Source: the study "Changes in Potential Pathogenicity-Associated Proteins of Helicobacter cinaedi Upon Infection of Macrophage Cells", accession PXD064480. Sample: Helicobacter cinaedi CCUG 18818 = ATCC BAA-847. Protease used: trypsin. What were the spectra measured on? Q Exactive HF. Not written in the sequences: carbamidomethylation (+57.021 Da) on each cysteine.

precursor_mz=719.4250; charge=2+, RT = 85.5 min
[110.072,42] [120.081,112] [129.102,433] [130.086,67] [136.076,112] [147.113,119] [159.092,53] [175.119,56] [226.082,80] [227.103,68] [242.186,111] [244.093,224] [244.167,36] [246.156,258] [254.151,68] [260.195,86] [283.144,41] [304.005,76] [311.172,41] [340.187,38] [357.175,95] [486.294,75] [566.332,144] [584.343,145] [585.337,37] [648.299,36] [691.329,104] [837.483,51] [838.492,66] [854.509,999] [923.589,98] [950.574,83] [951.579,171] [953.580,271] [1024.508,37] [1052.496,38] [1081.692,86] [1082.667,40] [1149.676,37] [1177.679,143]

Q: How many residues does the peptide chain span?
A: It contains 13 residues.

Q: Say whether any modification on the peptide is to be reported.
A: No, there is none to report.

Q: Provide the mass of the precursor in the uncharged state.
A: 1436.835 Da, obtained as 2 × (m/z − 1.00728).

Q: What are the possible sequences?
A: ENLKVPLIVADAR
Reliability: secure
Lower-ranked matches: nothing close

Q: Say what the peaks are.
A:
- 854.51: y8
- 953.58: y9
- 246.16: y2
- 244.09: b2
- 584.34: b5
- 566.33: b5-H2O
- 242.19: int. LK
- 357.18: b3
- 226.08: b2-H2O
- 175.12: y1
- 837.48: y8-NH3

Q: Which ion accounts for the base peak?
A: Peak at m/z 854.509, assigned y8: the last 8 residues (PLIVADAR), charge 1+.